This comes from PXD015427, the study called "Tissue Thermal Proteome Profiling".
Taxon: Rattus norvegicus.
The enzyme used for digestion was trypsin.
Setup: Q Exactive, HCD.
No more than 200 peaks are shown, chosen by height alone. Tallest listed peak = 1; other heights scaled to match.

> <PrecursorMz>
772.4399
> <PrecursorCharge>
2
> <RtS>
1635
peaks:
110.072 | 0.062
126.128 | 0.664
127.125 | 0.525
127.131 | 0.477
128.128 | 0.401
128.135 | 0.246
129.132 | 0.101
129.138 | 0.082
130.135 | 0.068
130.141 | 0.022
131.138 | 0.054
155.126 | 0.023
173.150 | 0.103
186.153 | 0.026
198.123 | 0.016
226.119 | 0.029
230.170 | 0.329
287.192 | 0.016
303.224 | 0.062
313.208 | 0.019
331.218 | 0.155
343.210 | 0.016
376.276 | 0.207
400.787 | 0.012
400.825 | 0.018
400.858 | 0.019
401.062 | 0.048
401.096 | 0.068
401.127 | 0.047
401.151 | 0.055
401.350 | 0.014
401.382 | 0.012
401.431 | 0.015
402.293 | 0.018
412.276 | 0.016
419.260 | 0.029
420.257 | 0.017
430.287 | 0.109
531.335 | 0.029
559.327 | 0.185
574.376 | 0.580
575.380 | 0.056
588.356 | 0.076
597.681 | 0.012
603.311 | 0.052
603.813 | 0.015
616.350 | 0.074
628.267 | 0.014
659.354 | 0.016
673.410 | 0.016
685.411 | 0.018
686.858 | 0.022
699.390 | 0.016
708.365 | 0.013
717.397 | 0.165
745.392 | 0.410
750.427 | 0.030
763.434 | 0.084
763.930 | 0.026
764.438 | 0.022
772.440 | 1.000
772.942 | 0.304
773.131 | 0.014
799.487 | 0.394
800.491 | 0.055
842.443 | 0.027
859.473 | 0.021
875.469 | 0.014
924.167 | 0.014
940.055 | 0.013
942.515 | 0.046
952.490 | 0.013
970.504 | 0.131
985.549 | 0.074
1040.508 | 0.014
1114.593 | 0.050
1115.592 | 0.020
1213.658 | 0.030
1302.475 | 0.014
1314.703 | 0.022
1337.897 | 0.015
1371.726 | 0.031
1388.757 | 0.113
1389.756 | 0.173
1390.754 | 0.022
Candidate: (+229.16)-TVEGEPQPTK(+229.16) (confidence 0.99)
Modifications: a TMT 6/10/11-plex tag on the N-terminus and a TMT 6/10/11-plex tag on K10
Chemical formula: C62[13C]8H116N14[15N]2O22
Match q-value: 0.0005
Protein: 1-phosphatidylinositol 3-phosphate 5-kinase (Pikfyve, A0A8I5YBG1)
Residues: 1760-1769
Protein's organism: Rattus norvegicus
Observed mass: 1542.865 Da
Annotated peaks: y1 at 376.276, y3 at 574.376, y5 at 799.487, y7 at 985.549, y8 at 1114.593, y9 at 1213.658, b1 at 331.218, b2 at 430.287, b3 at 559.327, b4 at 616.350, b5 at 745.392, b6 at 842.443, b7 at 970.504, y4-NH3 at 685.411, b2-H2O at 412.276, b7-H2O at 952.490, a1 at 303.224, a2 at 402.293, a3 at 531.335, a4 at 588.356, a5 at 717.397, a7 at 942.515, precursor-H2O(2+) at 763.434, precursor(2+) at 772.440, internal PQ-CO at 198.123, internal PQ at 226.119, tag ion at 230.170, reporter ion at 126.128, reporter ion at 127.125, reporter ion at 127.131, reporter ion at 128.128, reporter ion at 128.135, reporter ion at 129.132, reporter ion at 129.138, reporter ion at 130.135, reporter ion at 130.141, reporter ion at 131.138, y3 isotope at 575.380, precursor-H2O(2+) isotope at 763.930, precursor-H2O(2+) 2nd isotope at 764.438, precursor(2+) isotope at 772.942, y5 isotope at 800.491, y8 isotope at 1115.592